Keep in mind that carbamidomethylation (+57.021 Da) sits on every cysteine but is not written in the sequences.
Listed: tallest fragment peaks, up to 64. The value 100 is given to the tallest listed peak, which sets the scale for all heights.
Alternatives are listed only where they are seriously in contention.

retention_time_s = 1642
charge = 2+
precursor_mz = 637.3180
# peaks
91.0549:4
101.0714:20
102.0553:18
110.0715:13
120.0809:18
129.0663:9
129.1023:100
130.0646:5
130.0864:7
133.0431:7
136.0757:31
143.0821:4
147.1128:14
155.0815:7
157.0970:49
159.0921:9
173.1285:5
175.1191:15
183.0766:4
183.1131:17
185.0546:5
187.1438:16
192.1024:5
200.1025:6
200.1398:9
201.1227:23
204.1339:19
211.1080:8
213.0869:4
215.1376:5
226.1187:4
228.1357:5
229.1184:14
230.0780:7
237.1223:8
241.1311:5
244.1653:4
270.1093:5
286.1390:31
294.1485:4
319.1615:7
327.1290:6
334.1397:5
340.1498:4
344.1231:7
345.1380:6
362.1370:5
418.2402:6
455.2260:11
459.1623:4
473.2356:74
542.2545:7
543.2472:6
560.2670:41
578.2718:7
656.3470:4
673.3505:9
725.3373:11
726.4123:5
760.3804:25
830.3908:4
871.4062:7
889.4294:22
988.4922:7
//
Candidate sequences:
1. GVEVESLSPGDGK	very strong
Error: +1.3 ppm; Explained intensity: 64%; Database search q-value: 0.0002; Protein: peptidylprolyl isomerase (RRG08_044344, A0AAE1A976); Position in protein: 2-14
Ion assignments: imm E at 102.0553 | a2 at 129.1023 | y1-NH3 at 130.0864 | y1 at 147.1128 | internal PG at 155.0815 | b2 at 157.0970 | internal SL-CO at 173.1285 | internal SL-H2O at 183.1131 | internal SL at 201.1227 | y2 at 204.1339 | internal VE-H2O at 211.1080 | internal VE at 229.1184 | internal GDG at 230.0780 | internal PGD at 270.1093 | b3 at 286.1390 | y3 at 319.1615 | internal PGDG at 327.1290 | y5-H2O at 455.2260 | y5 at 473.2356 | y6-H2O at 542.2545 | y6 at 560.2670 | y7 at 673.3505 | y8 at 760.3804 | y9 at 889.4294 | y10 at 988.4922

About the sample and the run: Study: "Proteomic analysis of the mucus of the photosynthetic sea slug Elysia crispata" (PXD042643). Taxonomy: Elysia crispata. Sample details: material: mucus; time: adult. Digested with trypsin. Spectra from Q Exactive, fragmentation method HCD.